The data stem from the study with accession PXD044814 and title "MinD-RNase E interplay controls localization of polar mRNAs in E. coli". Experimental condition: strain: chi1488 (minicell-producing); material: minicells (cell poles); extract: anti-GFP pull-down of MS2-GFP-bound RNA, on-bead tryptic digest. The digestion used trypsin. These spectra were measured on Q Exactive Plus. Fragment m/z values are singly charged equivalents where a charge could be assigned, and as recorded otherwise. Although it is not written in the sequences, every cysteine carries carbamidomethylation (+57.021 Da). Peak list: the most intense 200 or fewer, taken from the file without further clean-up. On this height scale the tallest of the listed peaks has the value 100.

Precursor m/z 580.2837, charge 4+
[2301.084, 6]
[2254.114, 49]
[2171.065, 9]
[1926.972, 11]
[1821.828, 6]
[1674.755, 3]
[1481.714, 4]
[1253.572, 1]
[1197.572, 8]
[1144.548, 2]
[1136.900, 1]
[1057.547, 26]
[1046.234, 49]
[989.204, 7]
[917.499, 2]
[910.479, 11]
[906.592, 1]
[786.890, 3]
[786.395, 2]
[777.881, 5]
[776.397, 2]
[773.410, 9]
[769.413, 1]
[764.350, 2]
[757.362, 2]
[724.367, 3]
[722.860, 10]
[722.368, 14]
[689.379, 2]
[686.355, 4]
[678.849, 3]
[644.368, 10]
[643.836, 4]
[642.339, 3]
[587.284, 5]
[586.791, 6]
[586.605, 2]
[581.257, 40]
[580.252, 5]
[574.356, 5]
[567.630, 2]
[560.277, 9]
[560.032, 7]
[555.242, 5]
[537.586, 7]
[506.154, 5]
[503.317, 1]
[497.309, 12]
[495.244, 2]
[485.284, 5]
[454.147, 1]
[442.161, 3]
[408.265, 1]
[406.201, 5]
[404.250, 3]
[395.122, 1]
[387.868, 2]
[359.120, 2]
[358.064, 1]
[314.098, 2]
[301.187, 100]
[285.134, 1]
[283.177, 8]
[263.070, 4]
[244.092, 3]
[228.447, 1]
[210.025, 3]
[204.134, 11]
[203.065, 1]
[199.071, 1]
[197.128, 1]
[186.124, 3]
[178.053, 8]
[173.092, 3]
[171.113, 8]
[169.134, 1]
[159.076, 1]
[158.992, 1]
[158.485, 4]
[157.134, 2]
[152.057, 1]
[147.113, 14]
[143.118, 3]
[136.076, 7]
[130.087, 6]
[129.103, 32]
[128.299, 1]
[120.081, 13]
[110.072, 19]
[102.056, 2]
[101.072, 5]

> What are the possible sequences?
M(ox)DDQLKQSALDFHEFPVPGK - 99%

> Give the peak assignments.
101.072: immonium Q
102.056: immonium E
110.072: immonium H
120.081: immonium F
129.103: y1-H2O
130.087: y1-NH3
147.113: y1
159.076: internal SA
169.134: internal PV-CO
186.124: y2-H2O
197.128: internal PV
199.071: b2-CH4SO
204.134: y2
244.092: internal DQ
263.070: b2
283.177: y3-H2O
285.134: internal FH
301.187: y3
314.098: b3-CH4SO
359.120: internal DDQ
497.309: y5
506.154: b4
555.242: b5-CH4SO
586.791: y10++
678.849: y12++
722.368: y13++
724.367: y19+++
764.350: b13-H2O++
777.881: y14-NH3++
786.395: y14++
786.890: y14++ M+1
910.479: y8
1057.547: y9
1197.572: b11-CH4SO
1674.755: b14
1821.828: b15
2171.065: y19

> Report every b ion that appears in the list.
b2, b4, b14 and b15.

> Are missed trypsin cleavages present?
1, located after K6.